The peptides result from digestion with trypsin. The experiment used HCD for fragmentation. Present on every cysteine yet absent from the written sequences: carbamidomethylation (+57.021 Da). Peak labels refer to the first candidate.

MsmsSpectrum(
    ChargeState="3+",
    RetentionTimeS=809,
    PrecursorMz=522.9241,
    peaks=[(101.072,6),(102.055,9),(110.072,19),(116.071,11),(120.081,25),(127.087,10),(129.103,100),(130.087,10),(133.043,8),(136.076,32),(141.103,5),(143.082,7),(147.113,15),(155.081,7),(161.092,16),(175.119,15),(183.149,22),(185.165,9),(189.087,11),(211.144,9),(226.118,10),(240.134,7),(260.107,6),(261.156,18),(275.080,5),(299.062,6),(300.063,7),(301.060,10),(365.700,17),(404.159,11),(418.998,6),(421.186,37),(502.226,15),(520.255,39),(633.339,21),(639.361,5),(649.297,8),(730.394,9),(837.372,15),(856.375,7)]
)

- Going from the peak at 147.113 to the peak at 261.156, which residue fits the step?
  The step is 114.043; asparagine (N) has residue mass 114.043 and matches it.

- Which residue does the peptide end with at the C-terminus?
  K = lysine.

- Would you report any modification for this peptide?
  Modifications to report: none.

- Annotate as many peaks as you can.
  120.08 = imm(F) | 127.09 = internal GP-CO | 129.10 = y1-H2O | 130.09 = y1-NH3 | 133.04 = imm(C(cam)) | 147.11 = y1 | 155.08 = internal GP | 161.09 = a2 | 183.15 = internal PL-CO | 189.09 = b2 | 211.14 = internal PL | 260.11 = internal VC | 261.16 = y2 | 275.08 = internal CN | 365.70 = y6++ | 404.16 = y3-NH3 | 421.19 = y3 | 520.26 = y4 | 633.34 = y5 | 730.39 = y6 | 837.37 = b9

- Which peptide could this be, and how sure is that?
  TSFKGDSGGPLVCNK (0.99)